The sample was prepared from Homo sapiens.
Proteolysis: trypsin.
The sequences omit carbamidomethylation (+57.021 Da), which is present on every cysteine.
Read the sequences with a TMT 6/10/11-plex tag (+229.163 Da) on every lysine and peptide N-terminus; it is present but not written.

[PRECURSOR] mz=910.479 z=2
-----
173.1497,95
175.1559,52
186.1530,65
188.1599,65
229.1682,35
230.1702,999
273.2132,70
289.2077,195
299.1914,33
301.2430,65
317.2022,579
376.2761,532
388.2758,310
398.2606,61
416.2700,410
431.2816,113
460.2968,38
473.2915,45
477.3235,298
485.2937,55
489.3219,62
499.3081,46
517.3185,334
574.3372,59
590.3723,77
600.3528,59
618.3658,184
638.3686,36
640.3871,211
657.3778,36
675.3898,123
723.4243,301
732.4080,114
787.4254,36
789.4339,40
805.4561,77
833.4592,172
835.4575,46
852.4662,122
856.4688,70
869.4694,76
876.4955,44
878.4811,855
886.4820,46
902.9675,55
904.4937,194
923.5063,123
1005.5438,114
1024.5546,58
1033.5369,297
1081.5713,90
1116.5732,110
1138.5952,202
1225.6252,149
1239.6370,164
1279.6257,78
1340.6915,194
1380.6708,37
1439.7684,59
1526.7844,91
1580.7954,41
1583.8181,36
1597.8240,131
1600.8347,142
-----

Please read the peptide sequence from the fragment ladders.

Precursor (2+) at m/z 910.479: neutral mass 1818.943 Da.

y ladder (C-terminus first), start = water + proton (19.018):
y1 376.2761: +357.2583 = K(+229.16)
y2 477.3235: +101.0474 = T
y3 640.3871: +163.0636 = Y
y4 787.4254: +147.0383 = M(+15.99)
From the last y ion to the whole peptide (MH+): 1032.53 = a gap, left open

b ions in order from the N-terminus, measured from a proton (1.007):
b1 317.2022: +316.1949 = S with the terminal +229.16
b2 416.2700: +99.0678 = V
b3 517.3185: +101.0485 = T
b4 618.3658: +101.0473 = T
b5 675.3898: +57.0240 = G
b6 732.4080: +57.0182 = G
b7 833.4592: +101.0512 = T
b8 904.4937: +71.0345 = A
b9 1033.5369: +129.0432 = E

The peptide assignment is SVTTGGTAEM(+15.99)YTK, for which the calculated mass is 1818.944 Da.

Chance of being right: 0.99
Identified fragments: 230.1702 = cleaved tag, 289.2077 = a(1), 317.2022 = b(1), 376.2761 = y(1), 388.2758 = a(2), 398.2606 = b(2)-H2O, 416.2700 = b(2), 460.2968 = y(2)-NH3, 477.3235 = y(2), 489.3219 = a(3), 499.3081 = b(3)-H2O, 517.3185 = b(3), 590.3723 = a(4), 600.3528 = b(4)-H2O, 618.3658 = b(4), 640.3871 = y(3), 657.3778 = b(5)-H2O, 675.3898 = b(5), 723.4243 = y(4)-CH4SO, 732.4080 = b(6), 787.4254 = y(4), 805.4561 = a(7), 833.4592 = b(7), 852.4662 = y(5)-CH4SO, 876.4955 = a(8), 878.4811 = precursor-CH4SO²⁺, 886.4820 = b(8)-H2O, 904.4937 = b(8), 923.5063 = y(6)-CH4SO, 1005.5438 = a(9), 1024.5546 = y(7)-CH4SO, 1033.5369 = b(9), 1081.5713 = y(8)-CH4SO, 1116.5732 = b(10)-CH4SO, 1138.5952 = y(9)-CH4SO, 1239.6370 = y(10)-CH4SO, 1340.6915 = y(11)-CH4SO